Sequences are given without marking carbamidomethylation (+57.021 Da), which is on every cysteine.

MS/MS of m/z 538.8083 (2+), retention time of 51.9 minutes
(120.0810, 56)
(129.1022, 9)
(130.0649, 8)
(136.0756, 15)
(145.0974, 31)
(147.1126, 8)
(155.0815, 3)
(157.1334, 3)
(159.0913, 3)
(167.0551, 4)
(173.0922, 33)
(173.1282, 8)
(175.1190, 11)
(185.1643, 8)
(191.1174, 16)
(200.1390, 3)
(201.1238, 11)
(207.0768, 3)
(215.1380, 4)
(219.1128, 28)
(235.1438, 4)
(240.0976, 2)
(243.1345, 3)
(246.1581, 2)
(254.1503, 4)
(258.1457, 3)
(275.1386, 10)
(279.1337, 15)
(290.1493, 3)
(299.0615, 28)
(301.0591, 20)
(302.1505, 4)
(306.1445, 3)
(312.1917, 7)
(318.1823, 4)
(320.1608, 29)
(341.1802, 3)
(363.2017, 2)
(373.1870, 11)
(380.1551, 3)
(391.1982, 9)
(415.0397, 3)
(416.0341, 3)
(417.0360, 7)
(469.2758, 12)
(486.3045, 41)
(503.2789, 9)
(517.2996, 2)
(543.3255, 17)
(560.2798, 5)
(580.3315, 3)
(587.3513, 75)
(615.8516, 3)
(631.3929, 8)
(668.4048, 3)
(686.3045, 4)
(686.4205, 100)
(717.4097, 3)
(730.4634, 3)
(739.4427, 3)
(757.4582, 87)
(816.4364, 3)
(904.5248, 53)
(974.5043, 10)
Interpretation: TAFAVTPTLR
Assignment confidence: 0.99
Formula: C49H81N13O14
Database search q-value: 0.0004
Measured neutral mass: 1075.602 Da
Order taken from the database: T1-A2, P7-L9
Fragment ions: 686.4205 (y6), 757.4582 (y7), 587.3513 (y5), 120.0810 (immonium F), 904.5248 (y8), 486.3045 (y4), 173.0922 (b2), 145.0974 (a2), 320.1608 (b3), 219.1128 (internal AF), 191.1174 (internal AF-CO), 469.2758 (y4-NH3), 175.1190 (y1), 201.1238 (internal VT), 373.1870 (b4-H2O), 391.1982 (b4), 173.1282 (internal VT-CO), 312.1917 (internal PTL), 302.1505 (b3-H2O), 318.1823 (internal FAV), 215.1380 (internal TL), 290.1493 (internal AFA), 668.4048 (y6-H2O), 739.4427 (y7-H2O), 155.0815 (b2-H2O), 363.2017 (a4)

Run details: Digestion enzyme: trypsin. Spectra were recorded on Q Exactive using HCD fragmentation.